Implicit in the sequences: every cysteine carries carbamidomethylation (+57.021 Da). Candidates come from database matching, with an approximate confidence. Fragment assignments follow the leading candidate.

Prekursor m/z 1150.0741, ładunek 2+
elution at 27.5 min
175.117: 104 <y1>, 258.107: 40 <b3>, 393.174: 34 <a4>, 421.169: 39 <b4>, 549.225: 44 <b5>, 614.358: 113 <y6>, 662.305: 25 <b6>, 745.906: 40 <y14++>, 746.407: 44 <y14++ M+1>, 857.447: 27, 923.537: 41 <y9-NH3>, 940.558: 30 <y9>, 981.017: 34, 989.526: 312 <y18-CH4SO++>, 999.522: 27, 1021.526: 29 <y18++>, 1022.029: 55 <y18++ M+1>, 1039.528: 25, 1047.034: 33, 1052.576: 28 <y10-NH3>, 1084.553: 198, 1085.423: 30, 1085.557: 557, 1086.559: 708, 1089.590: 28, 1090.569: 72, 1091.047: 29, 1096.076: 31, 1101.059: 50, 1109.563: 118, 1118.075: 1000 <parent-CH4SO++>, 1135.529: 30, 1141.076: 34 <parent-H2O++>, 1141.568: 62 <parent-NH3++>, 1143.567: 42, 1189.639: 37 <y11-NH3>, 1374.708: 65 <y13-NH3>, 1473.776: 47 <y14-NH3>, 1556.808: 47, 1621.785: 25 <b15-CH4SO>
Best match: AADYQIM[+15.9949]VNAHEAVRPTGIAR, fairly high
Molecular formula: C98H159N31O31S; Cleavages seen: 8 of 20; From protein: Candidate alpha-glucosidase Glycoside hydrolase family 97 (Fjoh_4429, A5FBI0); Species: Flavobacterium johnsoniae; Residues the ladder does not order: A1-D3, V8-E12, A13-R15, P16-A20

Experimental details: Sampled organism(s): Flavobacterium johnsoniae UW101. Digestion enzyme: trypsin. Instrument used: Orbitrap Fusion Lumos.